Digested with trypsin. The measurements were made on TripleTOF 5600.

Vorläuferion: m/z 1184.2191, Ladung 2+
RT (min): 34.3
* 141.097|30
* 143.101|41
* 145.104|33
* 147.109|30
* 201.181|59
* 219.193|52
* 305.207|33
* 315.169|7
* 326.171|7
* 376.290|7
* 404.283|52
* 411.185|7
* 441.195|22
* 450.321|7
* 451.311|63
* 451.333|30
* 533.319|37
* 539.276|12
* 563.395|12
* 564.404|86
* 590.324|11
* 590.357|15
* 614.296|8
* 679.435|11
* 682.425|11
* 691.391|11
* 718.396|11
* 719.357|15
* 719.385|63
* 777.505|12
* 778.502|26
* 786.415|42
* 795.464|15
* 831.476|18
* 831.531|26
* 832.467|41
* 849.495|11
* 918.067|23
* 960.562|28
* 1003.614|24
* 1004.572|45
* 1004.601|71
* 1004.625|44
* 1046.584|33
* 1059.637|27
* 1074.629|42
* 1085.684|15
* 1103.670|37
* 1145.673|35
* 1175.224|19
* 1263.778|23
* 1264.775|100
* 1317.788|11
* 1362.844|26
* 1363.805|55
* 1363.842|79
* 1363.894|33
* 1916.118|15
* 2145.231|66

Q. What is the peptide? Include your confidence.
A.
#1 [iTRAQ8plex]-VEGEIK[iTRAQ8plex]VPEVDIK[iTRAQ8plex] | 0.99

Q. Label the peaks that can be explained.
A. 1264.775: b6, 564.404: y2, 1363.842: b7, 1004.601: y6, 451.311: y1, 719.385: b4, 404.283: b1, 832.467: b5, 1103.670: y7, 533.319: b2, 778.502: y4, 918.067: y11(2+), 441.195: internal-PEVD, 1175.224: precursor-H2O(2+), 590.357: b3, 795.464: b9(2+), 682.425: b7(2+), 679.435: y3, 691.391: a4, 326.171: internal-VPE, 376.290: a1

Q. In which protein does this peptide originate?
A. AHNAK nucleoprotein (Ahnak, E9Q616), residues 2590 to 2602.

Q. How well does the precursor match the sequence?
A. Compared with the calculated m/z (1184.2167), the error amounts to +2.0 ppm.